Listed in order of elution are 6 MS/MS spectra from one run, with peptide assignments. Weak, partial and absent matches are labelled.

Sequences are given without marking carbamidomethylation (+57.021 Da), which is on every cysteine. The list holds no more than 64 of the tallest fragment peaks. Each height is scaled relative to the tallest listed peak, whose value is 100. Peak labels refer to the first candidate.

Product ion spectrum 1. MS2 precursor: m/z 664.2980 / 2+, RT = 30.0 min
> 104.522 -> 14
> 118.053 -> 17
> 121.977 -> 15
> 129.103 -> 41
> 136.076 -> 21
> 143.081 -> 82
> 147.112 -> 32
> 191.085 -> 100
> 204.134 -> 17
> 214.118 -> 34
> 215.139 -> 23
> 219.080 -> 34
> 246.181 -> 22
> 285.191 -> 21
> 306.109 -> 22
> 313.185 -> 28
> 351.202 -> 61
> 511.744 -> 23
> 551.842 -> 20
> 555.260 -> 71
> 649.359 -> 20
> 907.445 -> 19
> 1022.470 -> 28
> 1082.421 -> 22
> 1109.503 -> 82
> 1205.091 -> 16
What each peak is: 191.085 is a2; 1109.503 is y10; 555.260 is y10(2+); 129.103 is y1-18; 219.080 is b2; 147.112 is y1; 1022.470 is y9; 511.744 is y9(2+); 1082.421 is b10; 246.181 is y2; 306.109 is b3; 907.445 is y8
Assignment: SMSN[Deamidated]GDTMKEVK (80%)
Neutral mass: 1326.581 Da

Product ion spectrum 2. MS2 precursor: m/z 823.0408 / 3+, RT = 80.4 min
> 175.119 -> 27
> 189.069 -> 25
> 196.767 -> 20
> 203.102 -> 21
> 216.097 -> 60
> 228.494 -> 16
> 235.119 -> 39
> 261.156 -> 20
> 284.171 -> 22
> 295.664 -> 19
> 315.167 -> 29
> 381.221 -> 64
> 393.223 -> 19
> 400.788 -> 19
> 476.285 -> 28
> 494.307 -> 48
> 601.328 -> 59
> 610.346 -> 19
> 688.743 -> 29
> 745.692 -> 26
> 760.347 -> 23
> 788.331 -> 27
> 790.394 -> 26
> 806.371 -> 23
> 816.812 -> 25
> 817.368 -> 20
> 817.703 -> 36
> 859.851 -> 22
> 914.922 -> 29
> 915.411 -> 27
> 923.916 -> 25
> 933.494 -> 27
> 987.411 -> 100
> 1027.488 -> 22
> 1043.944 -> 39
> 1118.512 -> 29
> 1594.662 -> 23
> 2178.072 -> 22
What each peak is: 987.411 is b17(2+); 381.221 is y3; 494.307 is y4; 1043.944 is b18(2+); 817.703 is precursor-17(3+) 13C; 688.743 is b12(2+); 914.922 is y15-18(2+); 915.411 is y15-17(2+); 923.916 is y15(2+); 816.812 is b14(2+); 189.069 is b2; 760.347 is y19(3+); 284.171 is y2; 817.368 is precursor-17(3+)
Assignment: GMMTTVHSYTNDQQILDLPHK and a calcium ion in place of two protons (+37.947 Da), position not fixed by the fragments (40%)
Neutral mass: 2466.101 Da

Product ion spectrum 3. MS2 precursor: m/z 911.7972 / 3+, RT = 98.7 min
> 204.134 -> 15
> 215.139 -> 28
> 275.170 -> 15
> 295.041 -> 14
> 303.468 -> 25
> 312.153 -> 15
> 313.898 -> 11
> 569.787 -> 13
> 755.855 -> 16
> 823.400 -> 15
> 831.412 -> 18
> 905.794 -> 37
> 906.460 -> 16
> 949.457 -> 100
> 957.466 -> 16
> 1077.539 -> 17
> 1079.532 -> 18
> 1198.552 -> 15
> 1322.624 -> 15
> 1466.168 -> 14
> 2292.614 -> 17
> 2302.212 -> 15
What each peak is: 949.457 is y9; 905.794 is precursor-17(3+); 215.139 is a2; 1077.539 is y10; 906.460 is b8; 957.466 is y18(2+); 275.170 is y3; 1198.552 is b10; 1322.624 is y13; 312.153 is b3-18; 204.134 is y2
Assignment: EISFVDKSYEVLASSKPYGEEVAGK isolated at M+1 (90%)
Modified residues: none
Chemical formula: C123H190N28O42
Taxon: Bacillus atrophaeus
Neutral mass: 2732.370 Da (M+1 peak)

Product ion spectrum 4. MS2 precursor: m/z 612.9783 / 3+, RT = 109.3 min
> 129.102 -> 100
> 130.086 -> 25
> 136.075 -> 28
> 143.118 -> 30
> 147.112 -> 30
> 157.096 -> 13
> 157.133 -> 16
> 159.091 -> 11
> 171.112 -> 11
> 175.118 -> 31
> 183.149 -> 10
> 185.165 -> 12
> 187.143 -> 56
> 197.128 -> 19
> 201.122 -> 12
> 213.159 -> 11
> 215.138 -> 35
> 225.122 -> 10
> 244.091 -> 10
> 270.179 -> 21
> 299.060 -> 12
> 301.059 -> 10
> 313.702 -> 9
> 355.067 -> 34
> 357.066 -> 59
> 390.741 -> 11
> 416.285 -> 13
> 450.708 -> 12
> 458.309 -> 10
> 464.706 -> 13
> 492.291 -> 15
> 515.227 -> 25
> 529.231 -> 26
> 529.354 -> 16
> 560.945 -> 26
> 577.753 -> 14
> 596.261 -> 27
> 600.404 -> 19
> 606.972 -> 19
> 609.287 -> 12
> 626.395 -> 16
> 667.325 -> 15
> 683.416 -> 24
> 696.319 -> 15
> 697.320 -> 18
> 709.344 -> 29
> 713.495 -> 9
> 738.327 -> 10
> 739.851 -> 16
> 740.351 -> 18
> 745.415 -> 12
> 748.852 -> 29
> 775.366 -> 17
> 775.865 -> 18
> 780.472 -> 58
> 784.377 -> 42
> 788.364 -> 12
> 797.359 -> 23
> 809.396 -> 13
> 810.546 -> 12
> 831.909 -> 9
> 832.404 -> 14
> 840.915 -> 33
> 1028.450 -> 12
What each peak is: 129.102 is a2; 780.472 is y8; 784.377 is y15(2+); 840.915 is y16(2+); 175.118 is y1; 143.118 is AV-28 internal; 748.852 is y14(2+); 136.075 is immonium Y; 560.945 is y16(3+); 683.416 is y7; 270.179 is b3; 606.972 is precursor-18(3+); 775.865 is y15-17(2+); 740.351 is y14-17(2+); 775.366 is y15-18(2+); 626.395 is y6; 739.851 is y14-18(2+); 529.354 is y5; 667.325 is y13(2+); 832.404 is y16-17(2+); 157.096 is b2; 185.165 is VL-28 internal; 213.159 is VL internal; 390.741 is y8(2+); 171.112 is AV internal; 458.309 is y4; 831.909 is y16-18(2+); 313.702 is y6(2+)
Assignment: GVLAYIEGSEPGPAVALR with a calcium ion in place of two protons (+37.947 Da); the site is not settled (90%)
Taxon: Bacillus atrophaeus
Neutral mass: 1835.913 Da

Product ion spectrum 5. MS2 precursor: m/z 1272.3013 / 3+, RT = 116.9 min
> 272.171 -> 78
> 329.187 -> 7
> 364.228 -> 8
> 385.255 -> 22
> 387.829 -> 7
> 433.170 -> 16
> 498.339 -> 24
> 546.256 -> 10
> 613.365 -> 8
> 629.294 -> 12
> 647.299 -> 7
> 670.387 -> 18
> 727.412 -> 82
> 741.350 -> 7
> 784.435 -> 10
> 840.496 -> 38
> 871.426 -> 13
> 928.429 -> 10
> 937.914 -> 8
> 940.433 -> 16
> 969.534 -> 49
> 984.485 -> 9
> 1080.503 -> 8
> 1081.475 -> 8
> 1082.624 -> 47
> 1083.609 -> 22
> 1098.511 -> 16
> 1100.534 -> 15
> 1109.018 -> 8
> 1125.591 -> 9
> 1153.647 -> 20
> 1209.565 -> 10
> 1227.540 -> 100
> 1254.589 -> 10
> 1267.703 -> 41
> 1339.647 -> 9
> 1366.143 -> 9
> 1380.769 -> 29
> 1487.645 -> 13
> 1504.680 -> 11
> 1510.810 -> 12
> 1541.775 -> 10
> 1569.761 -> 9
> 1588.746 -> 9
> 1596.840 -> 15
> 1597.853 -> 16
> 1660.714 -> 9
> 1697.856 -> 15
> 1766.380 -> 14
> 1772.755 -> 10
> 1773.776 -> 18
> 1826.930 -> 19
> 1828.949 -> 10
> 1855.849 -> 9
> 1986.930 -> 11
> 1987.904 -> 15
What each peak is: 1227.540 is b12; 727.412 is y7; 272.171 is y2; 969.534 is y9; 1082.624 is y10; 1267.703 is y12; 840.496 is y8; 1380.769 is y13; 498.339 is y4; 385.255 is y3; 1153.647 is y11; 1826.930 is y17; 670.387 is y6; 1597.853 is y15 13C; 940.433 is b9; 433.170 is PYGD internal; 1098.511 is b11; 1596.840 is y15; 1487.645 is b14; 1986.930 is b19; 546.256 is PYGDL internal; 928.429 is b18-18(2+); 1855.849 is b18-18; 1366.143 is b26(2+); 613.365 is y5; 1109.018 is b21(2+); 1080.503 is b11-18; 364.228 is b3; 647.299 is PYGDLT internal
Assignment: LHITESSGDSAEPYGDLTIETSELNALEIGGDIIPR isolated at M+2 (99%)
Modified residues: none
Chemical formula: C164H262N42O62
Taxon: Bacillus atrophaeus
Neutral mass: 3813.882 Da (M+2 peak)

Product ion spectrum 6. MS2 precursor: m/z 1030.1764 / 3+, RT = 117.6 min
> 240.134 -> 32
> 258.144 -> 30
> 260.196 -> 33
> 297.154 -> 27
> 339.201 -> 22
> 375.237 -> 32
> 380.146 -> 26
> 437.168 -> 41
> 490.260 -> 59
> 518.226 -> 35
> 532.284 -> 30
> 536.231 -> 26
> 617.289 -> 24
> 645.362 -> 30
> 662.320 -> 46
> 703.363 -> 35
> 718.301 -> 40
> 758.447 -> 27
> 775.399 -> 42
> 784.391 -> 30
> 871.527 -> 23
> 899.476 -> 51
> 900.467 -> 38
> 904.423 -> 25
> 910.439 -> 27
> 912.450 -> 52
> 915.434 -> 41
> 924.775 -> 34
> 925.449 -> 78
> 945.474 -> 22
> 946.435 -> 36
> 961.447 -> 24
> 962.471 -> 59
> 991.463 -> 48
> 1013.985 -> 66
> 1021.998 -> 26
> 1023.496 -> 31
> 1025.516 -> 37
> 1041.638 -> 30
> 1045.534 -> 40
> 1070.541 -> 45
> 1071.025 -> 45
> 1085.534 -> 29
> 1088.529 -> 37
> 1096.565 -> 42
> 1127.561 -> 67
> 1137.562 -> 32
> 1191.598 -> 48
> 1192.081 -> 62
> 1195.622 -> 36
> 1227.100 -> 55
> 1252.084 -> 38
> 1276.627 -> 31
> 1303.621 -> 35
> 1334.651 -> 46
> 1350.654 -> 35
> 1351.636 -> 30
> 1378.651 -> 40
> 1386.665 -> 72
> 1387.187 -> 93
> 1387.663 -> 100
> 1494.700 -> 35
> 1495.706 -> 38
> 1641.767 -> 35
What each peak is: 1127.561 is y21(2+); 1192.081 is y22(2+); 899.476 is y8; 1334.651 is y25(2+); 1071.025 is y20(2+); 1495.706 is y14 13C; 1350.654 is y12; 518.226 is b5-18; 703.363 is y6; 1494.700 is y14; 1641.767 is y15; 260.196 is y2; 240.134 is b3-18; 258.144 is b3; 1085.534 is y10; 1021.998 is b20-18(2+); 380.146 is TYD internal; 536.231 is b5; 617.289 is b6-18
Assignment: VGTYDVAELLAQ[Deamidated]SVFGSHQGEPVNAEEKL (40%); VGTYDVAELLAQSVFGSHQGEPVNAEEKL isolated at M+1 (35%); VGTYDVAELLAQSVFGSHQ[Deamidated]GEPVNAEEKL (5%)
Neutral mass: 3087.507 Da

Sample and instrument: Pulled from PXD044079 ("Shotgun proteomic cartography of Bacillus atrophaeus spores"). This sample is of Bacillus atrophaeus ATCC 9372 origin. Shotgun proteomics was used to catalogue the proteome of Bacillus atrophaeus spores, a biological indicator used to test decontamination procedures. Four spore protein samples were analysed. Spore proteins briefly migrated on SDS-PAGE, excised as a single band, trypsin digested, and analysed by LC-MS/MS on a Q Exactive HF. Sample details: strain: ATCC 9372; material: spores; extract: SDS-PAGE single band, trypsin digest. Protein cleavage by trypsin. The mass spectrometer used for acquisition was Q Exactive HF.